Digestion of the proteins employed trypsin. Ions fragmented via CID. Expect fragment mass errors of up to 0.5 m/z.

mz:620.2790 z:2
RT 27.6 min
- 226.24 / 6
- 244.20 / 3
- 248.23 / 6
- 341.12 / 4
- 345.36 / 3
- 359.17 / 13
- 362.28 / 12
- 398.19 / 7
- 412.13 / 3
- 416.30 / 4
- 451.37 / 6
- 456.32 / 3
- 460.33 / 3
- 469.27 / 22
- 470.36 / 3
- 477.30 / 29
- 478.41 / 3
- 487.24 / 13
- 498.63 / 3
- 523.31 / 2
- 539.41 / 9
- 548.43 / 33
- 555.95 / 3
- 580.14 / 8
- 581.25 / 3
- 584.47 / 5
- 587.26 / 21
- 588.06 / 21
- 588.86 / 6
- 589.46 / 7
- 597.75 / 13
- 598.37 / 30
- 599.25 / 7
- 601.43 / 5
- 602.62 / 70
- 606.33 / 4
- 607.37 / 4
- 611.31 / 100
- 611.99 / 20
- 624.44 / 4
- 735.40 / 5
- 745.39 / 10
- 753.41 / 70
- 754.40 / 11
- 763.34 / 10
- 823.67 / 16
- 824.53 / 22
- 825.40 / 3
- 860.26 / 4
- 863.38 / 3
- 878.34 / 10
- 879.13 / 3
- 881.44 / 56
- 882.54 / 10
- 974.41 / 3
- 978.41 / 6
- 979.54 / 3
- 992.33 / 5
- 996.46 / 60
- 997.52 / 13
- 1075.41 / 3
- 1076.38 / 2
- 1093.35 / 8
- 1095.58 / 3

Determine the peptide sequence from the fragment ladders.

From precursor m/z 620.2790 and charge 2+, the neutral mass comes to 1238.543 Da.

In the y series, reading runs from the C-terminus and begins at water plus a proton (19.018):
y2 248.23: +229.21 = a gap, perhaps D + N, or K/Q + T
y3 362.28: +114.05 = N
y4 477.30: +115.02 = D
y5 624.44: +147.14 = F
y6 753.41: +128.97 = E
y7 824.53: +71.12 = A
y8 881.44: +56.91 = G
y9 996.46: +115.02 = D
y10 1095.58: +99.12 = V
Difference between MH+ and the last y ion: 143.97 = a gap, perhaps G + S

b ladder (N-terminus first), start = proton (1.007):
b ion 244.20: +243.19 = a gap, perhaps D + K/Q, or E + N, or G + W, or R + S
b ion 359.17: +114.97 = D
b ion 416.30: +57.13 = G
b ion 487.24: +70.94 = A
b ion 763.34: +276.10 = a gap, perhaps E + F, or E + M(+15.99), or L/I + Y
b ion 878.34: +115.00 = D
b ion 992.33: +113.99 = N
b ion 1093.35: +101.02 = T
Step from the final b ion to the whole peptide (MH+ - H2O): 128.19 = K/Q

That gives <143.97>VDGAEFDNT(K/Q); these steps do not settle the rest.

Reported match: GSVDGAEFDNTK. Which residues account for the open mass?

GS weighs 144.053, for the gap of 143.97.
Total: 1238.542 Da calculated, 1238.543 Da from the precursor.

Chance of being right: 0.99
Interpreted peaks: {"226.24": "b3-H2O", "244.20": "b3", "248.23": "y2", "341.12": "b4-H2O", "359.17": "b4", "362.28": "y3", "398.19": "b5-H2O", "416.30": "b5", "460.33": "y4-NH3", "469.27": "b6-H2O", "470.36": "b6-H2O isotope", "477.30": "y4", "478.41": "y4 isotope", "487.24": "b6", "539.41": "y10-H2O 2+", "548.43": "y10 2+", "598.37": "b7-H2O", "599.25": "b7-H2O isotope", "606.33": "y5-H2O", "611.31": "parent-H2O 2+", "624.44": "y5", "745.39": "b8-H2O", "753.41": "y6", "754.40": "y6 isotope", "763.34": "b8", "824.53": "y7", "825.40": "y7 isotope", "863.38": "y8-H2O", "878.34": "b9", "881.44": "y8", "882.54": "y8 isotope", "974.41": "b10-H2O", "978.41": "y9-H2O", "979.54": "y9-H2O isotope", "992.33": "b10", "996.46": "y9", "997.52": "y9 isotope", "1075.41": "b11-H2O", "1093.35": "b11", "1095.58": "y10"}